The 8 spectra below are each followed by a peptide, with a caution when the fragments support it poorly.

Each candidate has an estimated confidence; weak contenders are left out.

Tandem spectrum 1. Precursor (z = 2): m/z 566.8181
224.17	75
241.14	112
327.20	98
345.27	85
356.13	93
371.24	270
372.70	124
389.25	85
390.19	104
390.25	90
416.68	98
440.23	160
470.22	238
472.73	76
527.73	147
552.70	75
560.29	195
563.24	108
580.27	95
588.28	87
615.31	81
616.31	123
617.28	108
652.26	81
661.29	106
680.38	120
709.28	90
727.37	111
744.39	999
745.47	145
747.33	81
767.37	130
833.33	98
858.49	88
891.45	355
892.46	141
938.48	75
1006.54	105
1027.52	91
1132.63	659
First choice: KLFPSGLDQK
Certainty: tentative, 50%
Matched peaks:
  224.17 b2-H2O
  371.24 b3-H2O
  372.70 y7++
  389.25 b3
  390.19 y3
  470.22 internal PSGLD
  727.37 y7-NH3
  744.39 y7
  858.49 b8
  891.45 y8
  1132.63 parent

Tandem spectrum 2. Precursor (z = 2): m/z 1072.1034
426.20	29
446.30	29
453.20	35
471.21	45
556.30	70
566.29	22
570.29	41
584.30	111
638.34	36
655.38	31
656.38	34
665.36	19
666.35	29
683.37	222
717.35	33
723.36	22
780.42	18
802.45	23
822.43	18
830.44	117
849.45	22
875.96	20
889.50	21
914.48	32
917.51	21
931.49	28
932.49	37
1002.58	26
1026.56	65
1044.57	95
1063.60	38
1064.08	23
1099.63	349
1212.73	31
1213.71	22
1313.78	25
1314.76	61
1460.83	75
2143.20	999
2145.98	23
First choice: LN[Deamidated]GQGLVFTLPLTDQVSVIK
Certainty: leaning, 80%
Matched peaks:
  446.30 y4
  453.20 b5-H2O
  471.21 b5
  556.30 a6
  566.29 b6-H2O
  584.30 b6
  655.38 a7
  665.36 b7-H2O
  683.37 b7
  802.45 a8
  830.44 b8
  889.50 y8
  931.49 b9
  1002.58 y9
  1026.56 b10-H2O
  1044.57 b10
  1063.60 parent-NH3++
  1099.63 y10
  1212.73 y11
  1313.78 y12
  1460.83 y13
  2143.20 parent

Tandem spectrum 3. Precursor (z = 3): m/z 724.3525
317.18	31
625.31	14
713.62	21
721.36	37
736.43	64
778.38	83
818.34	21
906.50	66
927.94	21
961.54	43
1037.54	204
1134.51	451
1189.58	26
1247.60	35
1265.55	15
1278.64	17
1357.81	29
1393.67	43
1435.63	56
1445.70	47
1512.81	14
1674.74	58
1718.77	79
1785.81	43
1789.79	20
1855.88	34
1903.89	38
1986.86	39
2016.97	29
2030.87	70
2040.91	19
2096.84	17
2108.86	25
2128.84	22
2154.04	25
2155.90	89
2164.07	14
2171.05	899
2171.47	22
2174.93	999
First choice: GPLGKP[Oxidation]GLP[Oxidation]GMP[Oxidation]GADGPP[Oxidation]GHP[Oxidation]GK
Certainty: doubtful, 35%
Matched peaks:
  317.18 y3
  721.36 y7
  736.43 b8
  778.38 y8
  906.50 b10
  927.94 b20++
  1037.54 b11
  1134.51 y12
  1265.55 y13
  1278.64 b14
  1393.67 b15
  1435.63 y15
  1718.77 y18
  1903.89 y20
  2016.97 y21
  2171.05 parent

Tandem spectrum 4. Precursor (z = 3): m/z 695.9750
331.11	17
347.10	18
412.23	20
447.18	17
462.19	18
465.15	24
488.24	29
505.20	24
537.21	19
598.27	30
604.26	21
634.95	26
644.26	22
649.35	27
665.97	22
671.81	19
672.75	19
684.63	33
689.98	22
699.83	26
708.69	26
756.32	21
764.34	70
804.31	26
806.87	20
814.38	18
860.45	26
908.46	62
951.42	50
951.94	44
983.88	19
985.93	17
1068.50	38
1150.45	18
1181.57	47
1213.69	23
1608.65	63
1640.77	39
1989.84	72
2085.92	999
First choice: PSTC[Carbamidomethyl]IEGC[Carbamidomethyl]LC[Carbamidomethyl]HSGFVFSK
Certainty: fairly confident, 90%
Share of listed intensity explained: 64%; Bonds covered: 7 of 17; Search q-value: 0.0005
Matched peaks:
  689.98 parent-H2O+++
  699.83 y12++
  764.34 y13++
  908.46 y8
  951.42 y16++
  985.93 y17-H2O++
  1068.50 y9
  1181.57 y10
  1640.77 y14
  2085.92 parent

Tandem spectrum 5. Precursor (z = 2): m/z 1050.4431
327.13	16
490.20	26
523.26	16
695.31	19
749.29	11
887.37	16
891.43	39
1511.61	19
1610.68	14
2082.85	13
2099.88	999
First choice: YYYVC[Carbamidomethyl]HYC[Carbamidomethyl]PVGN[Deamidated]YQGR
Certainty: fairly confident, 85%
Share of listed intensity explained: 99%; Bonds covered: 7 of 15; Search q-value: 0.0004; Species: Mus musculus
Matched peaks:
  327.13 b2
  490.20 b3
  523.26 y4
  695.31 y6
  749.29 b5
  887.37 y14++
  891.43 y8
  1511.61 y12
  1610.68 y13
  2099.88 parent

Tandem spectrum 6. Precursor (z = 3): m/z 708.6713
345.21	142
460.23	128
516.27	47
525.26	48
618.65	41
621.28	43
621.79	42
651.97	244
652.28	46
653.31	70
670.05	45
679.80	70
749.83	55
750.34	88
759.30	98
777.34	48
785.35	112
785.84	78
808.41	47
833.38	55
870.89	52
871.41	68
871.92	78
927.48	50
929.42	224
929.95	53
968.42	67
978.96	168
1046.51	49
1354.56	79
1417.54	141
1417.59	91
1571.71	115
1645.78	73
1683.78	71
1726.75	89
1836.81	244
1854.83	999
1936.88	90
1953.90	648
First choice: AVVN[Deamidated]GLASGNHGPDKDMDPTK
Certainty: doubtful, 20%
Alternative assignments: AVVNGLASGN[Deamidated]HGPDKDMDPTK (doubtful, 10%)
Matched peaks (top candidate):
  345.21 y3
  651.97 y19+++
  749.83 y14++
  750.34 y14++ iso1
  785.35 y15++
  833.38 y16-NH3++
  1836.81 y18-H2O
  1854.83 y18
  1936.88 y19-NH3
  1953.90 y19

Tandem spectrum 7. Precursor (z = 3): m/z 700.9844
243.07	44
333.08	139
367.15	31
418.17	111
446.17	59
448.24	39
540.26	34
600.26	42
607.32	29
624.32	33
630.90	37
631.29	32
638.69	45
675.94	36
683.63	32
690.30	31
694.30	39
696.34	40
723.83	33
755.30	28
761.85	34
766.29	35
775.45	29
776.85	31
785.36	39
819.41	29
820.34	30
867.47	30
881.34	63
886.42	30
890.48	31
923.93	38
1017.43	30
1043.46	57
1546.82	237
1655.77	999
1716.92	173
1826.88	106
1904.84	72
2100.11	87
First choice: not identified

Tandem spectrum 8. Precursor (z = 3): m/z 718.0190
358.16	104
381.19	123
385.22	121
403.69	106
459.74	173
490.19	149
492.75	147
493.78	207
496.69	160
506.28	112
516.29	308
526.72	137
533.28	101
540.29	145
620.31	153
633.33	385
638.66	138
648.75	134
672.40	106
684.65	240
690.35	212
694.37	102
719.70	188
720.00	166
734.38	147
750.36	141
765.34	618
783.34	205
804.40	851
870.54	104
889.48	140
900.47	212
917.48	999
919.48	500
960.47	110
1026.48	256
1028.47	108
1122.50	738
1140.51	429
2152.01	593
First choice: RLDFTGNLIEDIEDGT[Dehydrated]FSK
Certainty: doubtful, 10%
Alternative assignments: RLDFTGNLIEDIED[Dehydrated]GTFSK (doubtful, 5%); RLDFTGNLIEDIEDGTFS[Dehydrated]K (doubtful, 5%); RLDFTGNLIED[Dehydrated]IEDGTFSK (doubtful, 5%)
Matched peaks (top candidate):
  358.16 internal IED
  385.22 b3
  633.33 b5
  690.35 b6
  694.37 b12++
  750.36 b13-NH3++
  765.34 y7
  804.40 b7
  900.47 b8-NH3
  917.48 b8
  1122.50 y10

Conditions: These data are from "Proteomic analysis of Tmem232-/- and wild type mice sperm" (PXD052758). The specimen is from Mus musculus. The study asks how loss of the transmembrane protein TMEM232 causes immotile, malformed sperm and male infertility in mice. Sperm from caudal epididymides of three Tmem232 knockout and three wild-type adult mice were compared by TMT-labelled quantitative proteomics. Protein digestion was performed with trypsin. Instrument of acquisition: timsTOF Pro. Fragments with a clear isotope pattern were recalculated as singly charged ions.